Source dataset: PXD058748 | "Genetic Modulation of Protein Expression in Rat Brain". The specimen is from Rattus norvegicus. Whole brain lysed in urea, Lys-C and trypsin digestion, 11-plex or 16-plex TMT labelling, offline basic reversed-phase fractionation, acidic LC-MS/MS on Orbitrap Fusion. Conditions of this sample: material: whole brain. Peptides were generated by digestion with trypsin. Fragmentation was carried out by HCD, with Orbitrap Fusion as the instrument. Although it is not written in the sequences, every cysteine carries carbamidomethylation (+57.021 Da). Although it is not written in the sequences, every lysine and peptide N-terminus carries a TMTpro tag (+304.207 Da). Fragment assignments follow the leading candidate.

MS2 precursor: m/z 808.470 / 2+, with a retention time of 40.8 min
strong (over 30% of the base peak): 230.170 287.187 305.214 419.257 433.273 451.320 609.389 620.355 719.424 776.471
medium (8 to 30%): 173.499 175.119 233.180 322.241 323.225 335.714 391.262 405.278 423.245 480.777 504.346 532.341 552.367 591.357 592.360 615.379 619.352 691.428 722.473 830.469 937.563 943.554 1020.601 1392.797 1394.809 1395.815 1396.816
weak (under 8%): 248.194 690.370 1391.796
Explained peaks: {"y1": 451.320, "y2": 552.367, "y3": 609.389, "y4": 722.473, "y6": 937.563, "b1": 419.257, "b2": 532.341, "y3-NH3": 592.360, "y7-CH4SO": 1020.601, "b3-CH4SO": 615.379, "b5-CH4SO": 830.469, "b6-CH4SO": 943.554, "a1": 391.262, "a2": 504.346, "precursor-CH4SO^2": 776.471, "intact tag": 305.214}
Plausible peptides: {"NLM[+15.9949]SQLGTK": 0.99}
Mods: oxidation on M3 | Monoisotopic mass: 1614.9260 Da | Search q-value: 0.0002 | Protein match: Syntaxin-12 (Stx12, G3V7P1) | Residues: 45-53 | Observed mass: 1614.925 Da | Stretches of unproven order: S4-Q5